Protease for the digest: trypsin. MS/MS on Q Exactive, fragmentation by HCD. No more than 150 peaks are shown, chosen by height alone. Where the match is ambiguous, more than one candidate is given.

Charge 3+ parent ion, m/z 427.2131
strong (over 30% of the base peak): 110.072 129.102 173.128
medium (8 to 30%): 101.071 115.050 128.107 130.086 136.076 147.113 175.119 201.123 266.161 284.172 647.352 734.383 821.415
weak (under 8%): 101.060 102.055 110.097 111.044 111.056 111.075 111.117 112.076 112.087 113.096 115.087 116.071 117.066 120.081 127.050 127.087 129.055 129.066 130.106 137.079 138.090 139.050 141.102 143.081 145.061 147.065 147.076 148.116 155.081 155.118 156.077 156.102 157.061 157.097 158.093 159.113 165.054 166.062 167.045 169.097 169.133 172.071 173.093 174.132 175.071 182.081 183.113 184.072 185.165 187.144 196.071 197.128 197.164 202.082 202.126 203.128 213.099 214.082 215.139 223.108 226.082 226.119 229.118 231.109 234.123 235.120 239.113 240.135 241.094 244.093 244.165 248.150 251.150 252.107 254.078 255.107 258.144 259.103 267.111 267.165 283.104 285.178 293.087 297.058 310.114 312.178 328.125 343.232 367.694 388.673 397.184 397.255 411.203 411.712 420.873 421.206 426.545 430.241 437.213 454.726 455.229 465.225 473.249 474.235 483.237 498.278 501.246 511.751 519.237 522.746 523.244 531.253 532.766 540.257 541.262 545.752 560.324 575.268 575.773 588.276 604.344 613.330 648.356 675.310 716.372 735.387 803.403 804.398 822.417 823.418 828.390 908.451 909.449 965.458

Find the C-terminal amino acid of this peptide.
Lysine, written K.

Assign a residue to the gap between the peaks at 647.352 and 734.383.
The residue matching the gap of 87.031 is serine (S), residue mass 87.032.

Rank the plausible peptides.
TVGGGSSSSYLHK, probability 0.99

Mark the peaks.
173.128 -> a2+ | 129.102 -> y1-H2O+ | 110.072 -> H immonium | 201.123 -> b2+ | 284.172 -> y2+ | 147.113 -> y1+ | 136.076 -> Y immonium | 821.415 -> y7+ | 734.383 -> y6+ | 130.086 -> y1-NH3+ | 115.050 -> GG internal | 266.161 -> y2-H2O+ | 647.352 -> y5+ | 172.071 -> GGG internal | 174.132 -> a2+ 13C | 251.150 -> LH internal | 127.050 -> GS-H2O internal | 822.417 -> y7+ 13C | 735.387 -> y6+ 13C | 397.255 -> y3+ | 560.324 -> y4+ | 145.061 -> GS internal | 117.066 -> GS-CO internal | 157.061 -> SS-H2O internal | 259.103 -> GGGS internal | 648.356 -> y5+ 13C | 540.257 -> y11++ | 240.135 -> b3-H2O+ | 483.237 -> y9++ | 285.178 -> y2+ 13C | 908.451 -> y8+ | 511.751 -> y10++ | 157.097 -> VG internal | 531.253 -> y11-H2O++ | 716.372 -> y6-H2O+ | 421.206 -> p-H2O+++ | 183.113 -> b2-H2O+ | 175.071 -> SS internal | 501.246 -> SYLH internal | 202.082 -> GGS internal | 147.076 -> SS-CO internal | 202.126 -> b2+ 13C | 258.144 -> b3+ | 454.726 -> y8++ | 184.072 -> GGS-H2O internal | 455.229 -> y8++ 13C | 130.106 -> y1-H2O+ 13C | 823.418 -> y7+ 13C2 | 474.235 -> y9-H2O++ | 367.694 -> y6++ | 909.449 -> y8+ 13C | 803.403 -> y7-H2O+ | 137.079 -> Y immonium 13C | 148.116 -> y1+ 13C | 267.165 -> y2-H2O+ 13C

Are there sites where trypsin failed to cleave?
None were missed.

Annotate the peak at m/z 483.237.
The m/z 483.237 peak is y9++, meaning the last 9 residues (GSSSSYLHK), charge 2+.

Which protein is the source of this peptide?
RE24907p (Saf-B, Q8IGV1), residues 799 to 811.

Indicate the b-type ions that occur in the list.
b2 and b3.